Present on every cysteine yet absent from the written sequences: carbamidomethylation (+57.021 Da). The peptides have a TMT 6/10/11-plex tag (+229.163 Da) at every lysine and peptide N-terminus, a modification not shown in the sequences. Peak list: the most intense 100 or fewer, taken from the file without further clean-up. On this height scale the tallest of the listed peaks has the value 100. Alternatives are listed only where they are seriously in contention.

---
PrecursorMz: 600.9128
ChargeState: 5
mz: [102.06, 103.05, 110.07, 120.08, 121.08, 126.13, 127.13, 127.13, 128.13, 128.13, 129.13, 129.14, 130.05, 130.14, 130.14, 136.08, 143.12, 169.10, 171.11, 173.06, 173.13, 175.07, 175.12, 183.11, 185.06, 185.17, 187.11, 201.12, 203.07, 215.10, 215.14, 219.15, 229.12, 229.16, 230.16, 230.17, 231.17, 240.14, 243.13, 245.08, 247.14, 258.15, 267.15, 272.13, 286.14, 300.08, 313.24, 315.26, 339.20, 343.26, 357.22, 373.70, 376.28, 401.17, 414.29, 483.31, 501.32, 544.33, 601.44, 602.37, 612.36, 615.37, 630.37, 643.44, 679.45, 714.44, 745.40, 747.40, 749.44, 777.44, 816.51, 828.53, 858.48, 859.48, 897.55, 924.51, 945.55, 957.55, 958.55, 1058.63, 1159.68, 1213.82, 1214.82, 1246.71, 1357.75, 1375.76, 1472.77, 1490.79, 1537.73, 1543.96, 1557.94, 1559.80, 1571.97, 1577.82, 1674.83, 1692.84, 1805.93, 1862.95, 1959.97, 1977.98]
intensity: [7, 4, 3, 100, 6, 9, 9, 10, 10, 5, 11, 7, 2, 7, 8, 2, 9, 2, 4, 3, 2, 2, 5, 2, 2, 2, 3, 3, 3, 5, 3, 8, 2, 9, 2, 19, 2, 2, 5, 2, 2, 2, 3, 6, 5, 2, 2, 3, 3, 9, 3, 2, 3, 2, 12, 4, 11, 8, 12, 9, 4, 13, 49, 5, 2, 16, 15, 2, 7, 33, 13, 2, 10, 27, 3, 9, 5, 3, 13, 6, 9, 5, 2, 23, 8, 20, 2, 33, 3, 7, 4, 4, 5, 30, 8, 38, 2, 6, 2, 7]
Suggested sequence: LASEFFVDGLDSDESTLEHFKR (confidence 99%)
Modified residues: only the fixed ones
Elemental formula: C129[13C]8H208N30[15N]2O43
Mass error: -0.2 ppm
Protein: Coiled-coil domain-containing protein 32 (CCDC32, Q9BV29)
Position in protein: 120-141
Taxon: Homo sapiens
Precursor neutral mass: 2999.528 Da
Stretches of unproven order: F20-K21
What each peak is:
175.12  y1
679.45  y3
816.51  y4
945.55  y5
1058.63  y6
1159.68  y7
1246.71  y8
1375.76  y9
1490.79  y10
1577.82  y11
1692.84  y12
1805.93  y13
1862.95  y14
1977.98  y15
343.26  b1
414.29  b2
501.32  b3
630.37  b4
777.44  b5
924.51  b6
1357.75  y9-18
1472.77  y10-18
1559.80  y11-18
1674.83  y12-18
1959.97  y15-18
483.31  b3-18
612.36  b4-18
315.26  a1
602.37  a4
749.44  a5
143.12  int(GL-28)
171.11  int(GL)
173.06  int(DG)
175.07  int(DS-28)
185.06  int(DS-18)
187.11  int(VD-28)
201.12  int(LD-28)
203.07  int(DS)
215.10  int(VD)
215.14  int(TL)
219.15  int(FV-28)
229.12  int(LD)
243.13  int(LE)
245.08  int(DE)
247.14  int(FV)
272.13  int(VDG)
286.14  int(DGL)
401.17  int(DGLD)
102.06  E immonium
110.07  H immonium
120.08  F immonium
230.17  tag ion
126.13  tag reporter
127.13  tag reporter
127.13  tag reporter
128.13  tag reporter
128.13  tag reporter
129.13  tag reporter
129.14  tag reporter
130.14  tag reporter
130.14  tag reporter
121.08  F immonium isotope
231.17  tag ion isotope

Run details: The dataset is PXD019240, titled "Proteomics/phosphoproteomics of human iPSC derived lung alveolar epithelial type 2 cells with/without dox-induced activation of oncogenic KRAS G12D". Source species: Homo sapiens. Sample details: strain: iPSC line with NKX2-1 GFP and SFTPC tdTomato reporters; material: iPSC-derived alveolar epithelial type 2 cells; genotype: doxycycline-inducible KRAS G12D in AAVS1; extract: whole proteome; tmt mix: doxycycline vs vehicle. The digestion used trypsin. Note that the instrument was Q Exactive HF-X. Fragment m/z values are singly charged equivalents where a charge could be assigned, and as recorded otherwise.